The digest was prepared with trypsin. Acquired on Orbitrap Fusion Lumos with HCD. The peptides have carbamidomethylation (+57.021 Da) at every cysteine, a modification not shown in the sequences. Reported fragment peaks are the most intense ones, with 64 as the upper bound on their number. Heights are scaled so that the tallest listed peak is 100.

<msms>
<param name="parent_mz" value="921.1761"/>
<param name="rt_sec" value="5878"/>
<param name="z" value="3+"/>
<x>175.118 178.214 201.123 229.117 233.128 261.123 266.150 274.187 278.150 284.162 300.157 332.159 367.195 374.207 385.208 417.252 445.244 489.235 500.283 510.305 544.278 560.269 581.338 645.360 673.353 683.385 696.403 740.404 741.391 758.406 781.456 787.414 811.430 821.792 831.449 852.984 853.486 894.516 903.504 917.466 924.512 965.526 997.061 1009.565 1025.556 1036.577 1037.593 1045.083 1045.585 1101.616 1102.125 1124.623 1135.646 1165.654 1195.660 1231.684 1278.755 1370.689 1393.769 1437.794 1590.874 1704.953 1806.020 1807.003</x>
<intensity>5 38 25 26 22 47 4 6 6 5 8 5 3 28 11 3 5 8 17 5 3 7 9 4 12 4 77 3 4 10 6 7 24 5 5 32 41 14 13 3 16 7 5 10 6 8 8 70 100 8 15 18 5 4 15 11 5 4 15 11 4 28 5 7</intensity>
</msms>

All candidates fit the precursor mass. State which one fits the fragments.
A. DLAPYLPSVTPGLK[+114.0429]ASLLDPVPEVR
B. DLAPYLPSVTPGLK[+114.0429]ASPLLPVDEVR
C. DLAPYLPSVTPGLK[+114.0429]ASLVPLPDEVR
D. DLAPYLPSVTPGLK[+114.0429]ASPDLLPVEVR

It is A, DLAPYLPSVTPGLK[+114.0429]ASLLDPVPEVR. In terms of matched b and y ions, the counts are 21 for A, 17 for B, 18 for C and 18 for D.

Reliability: near certain, 99%
Peak annotations:
175.118  y1
201.123  a2
229.117  b2
233.128  int. PY-CO
261.123  int. PY
266.150  int. PSV-H2O
274.187  y2
284.162  int. PSV
300.157  b3
332.159  int. APY
374.207  int. PYL
385.208  int. PSVT
445.244  int. LAPY
500.283  y4
510.305  int. PGLK[+114.0429]
560.269  b5
581.338  y5-H2O
645.360  a6
673.353  b6
696.403  y6
811.430  y7
852.984  y15^2+
853.486  y15^2+ M+1
903.504  y16^2+
924.512  y8
1036.577  y19-NH3^2+
1037.593  y9
1045.083  y19^2+
1045.585  y19^2+ M+1
1101.616  y20^2+
1102.125  y20^2+ M+1
1124.623  y10
1195.660  y11
1231.684  y22^2+
1437.794  y12
1590.874  y14-NH3
1704.953  y15
1806.020  y16